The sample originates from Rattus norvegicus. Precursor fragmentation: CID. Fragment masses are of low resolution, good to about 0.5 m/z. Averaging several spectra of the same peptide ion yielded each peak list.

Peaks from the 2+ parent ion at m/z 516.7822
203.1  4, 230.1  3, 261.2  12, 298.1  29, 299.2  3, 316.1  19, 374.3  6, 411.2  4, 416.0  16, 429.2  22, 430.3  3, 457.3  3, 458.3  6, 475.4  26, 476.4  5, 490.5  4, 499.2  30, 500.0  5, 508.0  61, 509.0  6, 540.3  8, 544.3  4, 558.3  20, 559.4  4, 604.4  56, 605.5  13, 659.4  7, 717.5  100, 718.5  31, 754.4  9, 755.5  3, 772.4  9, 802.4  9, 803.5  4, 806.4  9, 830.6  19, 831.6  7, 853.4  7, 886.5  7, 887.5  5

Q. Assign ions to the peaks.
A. 203.1 (b2), 261.2 (y2), 298.1 (b3-H2O), 316.1 (b3), 374.3 (y3), 411.2 (b4-H2O), 416.0 (y7^2), 429.2 (b4), 430.3 (b4 iso1), 457.3 (y4-H2O), 458.3 (y4-NH3), 475.4 (y4), 476.4 (y4 iso1), 508.0 (precursor-H2O^2), 540.3 (b5-H2O), 558.3 (b5), 559.4 (b5 iso1), 604.4 (y5), 605.5 (y5 iso1), 659.4 (b6), 717.5 (y6), 718.5 (y6 iso1), 754.4 (b7-H2O), 755.5 (b7-H2O iso1), 772.4 (b7), 830.6 (y7), 831.6 (y7 iso1), 886.5 (b8), 887.5 (b8 iso1)

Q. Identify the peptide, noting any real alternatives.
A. DSILETLNK (99%)

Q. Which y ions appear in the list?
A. y2, y3, y4, y5, y6 and y7.

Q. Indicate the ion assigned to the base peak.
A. The peak at m/z 717.5 is y6: the last 6 residues (LETLNK), charge 1+.